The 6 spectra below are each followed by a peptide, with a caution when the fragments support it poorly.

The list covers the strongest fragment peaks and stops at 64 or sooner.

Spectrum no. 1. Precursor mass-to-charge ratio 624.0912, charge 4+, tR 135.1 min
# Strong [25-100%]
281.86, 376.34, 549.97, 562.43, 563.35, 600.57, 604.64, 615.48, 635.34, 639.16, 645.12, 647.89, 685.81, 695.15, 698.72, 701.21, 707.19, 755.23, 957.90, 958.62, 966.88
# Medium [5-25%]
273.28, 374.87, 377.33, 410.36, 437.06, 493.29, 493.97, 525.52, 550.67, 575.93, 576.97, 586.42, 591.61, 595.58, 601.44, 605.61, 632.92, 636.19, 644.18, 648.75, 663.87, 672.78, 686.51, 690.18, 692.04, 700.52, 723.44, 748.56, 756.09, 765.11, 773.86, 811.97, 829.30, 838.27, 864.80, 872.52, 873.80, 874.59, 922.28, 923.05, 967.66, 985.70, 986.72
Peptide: (+229.16)-INTQWLLTSGTTEAN(+0.98)AWK(+229.16), 80%; alternatively another sequence or form, 20%
Interpreted peaks: 281.86 y2^2 | 374.87 y4^2 | 376.34 y1 | 377.33 y1 iso1 | 410.36 y5^2 | 525.52 y7^2 | 562.43 y2 | 575.93 y8^2 | 604.64 y9^2 | 644.18 b9^2 | 647.89 y10^2 | 672.78 b10^2 | 686.51 b4 | 698.72 y11^2 | 748.56 y4 | 755.23 y12^2 | 773.86 b12^2 | 838.27 b13^2 | 872.52 b5 | 873.80 b14^2 | 966.88 b16^2 | 985.70 b6

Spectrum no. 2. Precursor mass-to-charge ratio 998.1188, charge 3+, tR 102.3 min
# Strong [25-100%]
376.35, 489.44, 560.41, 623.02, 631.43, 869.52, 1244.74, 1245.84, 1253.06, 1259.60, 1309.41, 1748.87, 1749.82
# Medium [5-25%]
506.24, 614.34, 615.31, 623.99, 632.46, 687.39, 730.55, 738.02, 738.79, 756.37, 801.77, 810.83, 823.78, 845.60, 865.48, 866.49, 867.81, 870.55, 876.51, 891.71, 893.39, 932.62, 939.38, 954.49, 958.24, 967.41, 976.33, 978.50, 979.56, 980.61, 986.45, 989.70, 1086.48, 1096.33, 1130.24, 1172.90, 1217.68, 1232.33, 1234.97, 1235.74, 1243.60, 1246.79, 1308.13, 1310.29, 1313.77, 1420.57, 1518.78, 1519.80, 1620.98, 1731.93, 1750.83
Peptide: M(+15.99)TEQPMMC(+57.02)AYC(+57.02)VTEPSAGSDVAAIK(+229.16), 85%; alternatively MTEQPM(+15.99)MC(+57.02)AYC(+57.02)VTEPSAGSDVAAIK(+229.16), 10%
Same sequence; the site is what is uncertain.
Matched intensity: 58%
Backbone bonds with an ion: 17 of 24
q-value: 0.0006
Order not shown by the fragments: M1-E3, P5-M6, C8-A9, C11-V12, P15-A17
Interpreted peaks, assuming the first: 376.35 y1 | 489.44 y2 | 506.24 b4 | 560.41 y3 | 623.02 y11^2 | 631.43 y4 | 632.46 y4 iso1 | 687.39 y12^2 | 730.55 y5 | 738.02 y13^2 | 845.60 y6 | 865.48 b7 | 867.81 y15^2 | 932.62 y7 | 989.70 y8 | 1096.33 b9 | 1130.24 y19^2 | 1244.74 y11 | 1245.84 y11 iso1 | 1259.60 b10 | 1308.13 y22^2 | 1309.41 b24^2 | 1518.78 b12 | 1519.80 b12 iso1 | 1748.87 b14 | 1749.82 b14 iso1

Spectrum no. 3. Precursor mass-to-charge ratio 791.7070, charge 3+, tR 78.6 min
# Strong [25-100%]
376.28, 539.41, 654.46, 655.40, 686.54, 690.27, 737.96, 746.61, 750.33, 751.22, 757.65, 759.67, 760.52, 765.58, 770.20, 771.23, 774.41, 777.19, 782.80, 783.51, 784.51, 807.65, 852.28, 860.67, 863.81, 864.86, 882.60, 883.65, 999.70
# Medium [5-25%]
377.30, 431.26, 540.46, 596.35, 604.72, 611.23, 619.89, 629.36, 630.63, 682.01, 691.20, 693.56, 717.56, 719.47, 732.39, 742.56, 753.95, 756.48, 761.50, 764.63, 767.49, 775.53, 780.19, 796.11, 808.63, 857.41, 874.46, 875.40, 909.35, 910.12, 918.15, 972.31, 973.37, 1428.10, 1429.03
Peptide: TSQNSELNNM(+15.99)QDLVEDYK(+229.16), 99%
Matched intensity: 50%
Backbone bonds with an ion: 12 of 17
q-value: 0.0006
Order not shown by the fragments: T1-N4, S5-E6, Q11-D12
Interpreted peaks: 376.28 y1 | 377.30 y1 iso1 | 431.26 b4 | 539.41 y2 | 540.46 y2 iso1 | 619.89 y8^2 | 629.36 b6-18 | 654.46 y3 | 655.40 y3 iso1 | 690.27 b12^2 | 693.56 y9^2 | 732.39 a7 | 746.61 b13^2 | 750.33 y10^2 | 760.52 b7 | 761.50 b7 iso1 | 783.51 y4 | 784.51 y4 iso1 | 796.11 b14^2 | 807.65 y11^2 | 857.41 b8-17 | 860.67 b15^2 | 863.81 y12^2 | 874.46 b8 | 882.60 y5 | 918.15 b16^2 | 972.31 y14^2 | 999.70 b17^2

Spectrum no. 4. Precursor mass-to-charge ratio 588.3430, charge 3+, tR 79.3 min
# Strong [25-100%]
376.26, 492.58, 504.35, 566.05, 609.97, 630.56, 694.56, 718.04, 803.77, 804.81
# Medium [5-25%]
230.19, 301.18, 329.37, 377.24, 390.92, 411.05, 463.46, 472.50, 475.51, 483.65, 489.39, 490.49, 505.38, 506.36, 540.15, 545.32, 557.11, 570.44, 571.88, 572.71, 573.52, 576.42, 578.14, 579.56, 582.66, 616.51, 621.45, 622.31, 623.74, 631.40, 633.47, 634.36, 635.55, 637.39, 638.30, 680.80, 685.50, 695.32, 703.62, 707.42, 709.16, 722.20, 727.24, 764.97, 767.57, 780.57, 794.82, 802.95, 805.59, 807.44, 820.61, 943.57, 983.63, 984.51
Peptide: K(+229.16)YSVLYFEQK(+229.16), 90%; alternatively (+229.16)-KYSVLYFEQK(+229.16), 5%
Same sequence; the site is what is uncertain.
Matched intensity: 45%
Backbone bonds with an ion: 7 of 9
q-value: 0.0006
Order not shown by the fragments: Y2-V4
Interpreted peaks, assuming the first: 376.26 y1 | 377.24 y1 iso1 | 390.92 y4^2 | 411.05 b5^2 | 472.50 y5^2 | 492.58 b6^2 | 504.35 y2 | 505.38 y2 iso1 | 557.11 b7-18^2 | 566.05 b7^2 | 582.66 parent-18^3 | 616.51 y3-17 | 630.56 b8^2 | 633.47 y3 | 634.36 y3 iso1 | 685.50 b9-18^2 | 694.56 b9^2 | 703.62 y9^2 | 707.42 b4 | 780.57 y4 | 820.61 b5 | 943.57 y5 | 983.63 b6 | 984.51 b6 iso1

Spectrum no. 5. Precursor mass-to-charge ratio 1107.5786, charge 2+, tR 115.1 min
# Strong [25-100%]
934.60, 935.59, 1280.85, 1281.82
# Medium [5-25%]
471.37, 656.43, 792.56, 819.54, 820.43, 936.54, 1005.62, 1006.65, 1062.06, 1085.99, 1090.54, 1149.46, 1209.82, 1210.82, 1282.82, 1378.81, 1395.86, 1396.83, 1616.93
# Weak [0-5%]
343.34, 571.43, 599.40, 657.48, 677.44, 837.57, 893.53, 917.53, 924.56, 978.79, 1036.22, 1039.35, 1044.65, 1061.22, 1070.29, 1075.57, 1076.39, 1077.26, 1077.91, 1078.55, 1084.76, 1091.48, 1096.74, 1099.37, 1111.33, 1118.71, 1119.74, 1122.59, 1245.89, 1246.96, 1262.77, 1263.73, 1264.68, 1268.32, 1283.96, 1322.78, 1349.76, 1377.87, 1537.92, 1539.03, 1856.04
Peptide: (+229.16)-LQQGYN(+0.98)AIGFSQGGQFLR, 99%
Matched intensity: 58%
Backbone bonds with an ion: 10 of 17
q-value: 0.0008
Order not shown by the fragments: G9-F10, S11-Q12, G13-R18
Interpreted peaks: 343.34 b1 | 471.37 b2 | 571.43 a3 | 599.40 b3 | 656.43 b4 | 657.48 b4 iso1 | 677.44 y6 | 819.54 b5 | 917.53 b6-17 | 934.60 b6 | 935.59 b6 iso1 | 1005.62 b7 | 1006.65 b7 iso1 | 1078.55 y10-18 | 1096.74 y10 | 1118.71 b8 | 1119.74 b8 iso1 | 1209.82 y11 | 1210.82 y11 iso1 | 1262.77 y12-18 | 1263.73 y12-17 | 1264.68 y12-17 iso1 | 1280.85 y12 | 1322.78 b10 | 1377.87 y13-18 | 1378.81 y13-17 | 1395.86 y13 | 1537.92 b12 | 1539.03 b12 iso1

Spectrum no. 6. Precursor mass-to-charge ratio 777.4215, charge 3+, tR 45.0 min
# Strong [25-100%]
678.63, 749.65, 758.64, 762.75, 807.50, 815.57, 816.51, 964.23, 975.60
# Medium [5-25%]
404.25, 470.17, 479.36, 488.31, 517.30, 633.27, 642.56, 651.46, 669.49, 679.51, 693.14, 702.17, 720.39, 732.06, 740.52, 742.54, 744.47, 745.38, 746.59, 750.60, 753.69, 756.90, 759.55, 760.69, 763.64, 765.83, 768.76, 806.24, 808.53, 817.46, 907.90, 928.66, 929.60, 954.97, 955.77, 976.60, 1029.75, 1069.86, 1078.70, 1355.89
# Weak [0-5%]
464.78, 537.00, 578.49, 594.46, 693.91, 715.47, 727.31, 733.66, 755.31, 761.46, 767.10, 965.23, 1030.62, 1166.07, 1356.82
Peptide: K(+229.16)STSSSPAPTQTLPNSITQR, 95%
Matched intensity: 76%
Backbone bonds with an ion: 10 of 19
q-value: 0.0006
Order not shown by the fragments: K1-S5, P7-A8, T10-Q11, P14-S16, T18-Q19
Interpreted peaks: 404.25 y3 | 488.31 b8^2 | 517.30 y4 | 537.00 b9^2 | 578.49 b10-18^2 | 642.56 b11-18^2 | 651.46 b11^2 | 669.49 y12-18^2 | 678.63 y12^2 | 693.14 b12-18^2 | 702.17 b12^2 | 720.39 b5 | 749.65 b13-18^2 | 753.69 y14-18^2 | 758.64 b13^2 | 762.75 y14^2 | 806.24 y15^2 | 807.50 b6 | 808.53 b6 iso1 | 815.57 y7 | 816.51 y7 iso1 | 907.90 b16^2 | 928.66 y8 | 929.60 y8 iso1 | 964.23 b17^2 | 975.60 b8 | 976.60 b8 iso1 | 1029.75 y9 | 1030.62 y9 iso1 | 1069.86 b19-18^2 | 1078.70 b19^2 | 1355.89 y12 | 1356.82 y12 iso1

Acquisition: Sample from Mus musculus. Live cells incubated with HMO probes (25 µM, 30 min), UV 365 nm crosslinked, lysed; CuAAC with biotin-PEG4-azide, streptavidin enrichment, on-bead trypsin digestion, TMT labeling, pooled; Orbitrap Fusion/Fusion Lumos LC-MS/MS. Experimental condition: strain: RAW 264.7; material: macrophage cells; extract: streptavidin enrichment of probe-crosslinked proteins. The protease used was trypsin. Fragmentation method: CID. Fragments were measured at unit resolution, so match them within 0.5 m/z.